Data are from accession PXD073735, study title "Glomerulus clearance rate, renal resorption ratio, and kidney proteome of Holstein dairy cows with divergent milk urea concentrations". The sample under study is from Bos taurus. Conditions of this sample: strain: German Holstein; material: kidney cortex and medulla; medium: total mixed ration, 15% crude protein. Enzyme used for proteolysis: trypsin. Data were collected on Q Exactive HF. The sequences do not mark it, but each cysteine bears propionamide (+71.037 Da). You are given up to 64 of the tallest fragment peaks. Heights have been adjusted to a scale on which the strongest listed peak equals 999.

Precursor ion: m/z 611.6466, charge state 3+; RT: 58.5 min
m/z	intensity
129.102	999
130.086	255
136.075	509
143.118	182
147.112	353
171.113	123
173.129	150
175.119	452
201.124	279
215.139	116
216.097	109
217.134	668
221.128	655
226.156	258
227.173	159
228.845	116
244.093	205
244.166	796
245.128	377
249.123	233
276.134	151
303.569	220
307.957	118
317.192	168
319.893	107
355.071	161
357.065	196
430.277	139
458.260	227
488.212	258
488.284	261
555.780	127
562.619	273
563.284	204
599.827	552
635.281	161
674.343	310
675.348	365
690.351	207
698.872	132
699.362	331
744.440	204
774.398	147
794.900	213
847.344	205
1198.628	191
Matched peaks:
  129.102 y1-18
  130.086 y1-17
  147.112 y1
  217.134 a2
  226.156 y2-18
  244.166 y2
  245.128 b2
  488.212 internal PFQD
  488.284 y4
  562.619 y14^3+
  599.827 y10^2+
  635.281 b5
  744.440 y6
  794.900 y13^2+
  1198.628 y10
Matches:
1. FPFQDPDLEKQPFPK - high, 90%
Molecular formula: C88H125N19O24
Calculated mass: 1831.9145 Da
Share of listed intensity explained: 46%
Cleavages seen: 7 of 14
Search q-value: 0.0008
Neutral mass: 1831.918 Da
Residues whose order the peaks leave open: F3-D5, P6-E9, K10-Q11, P12-F13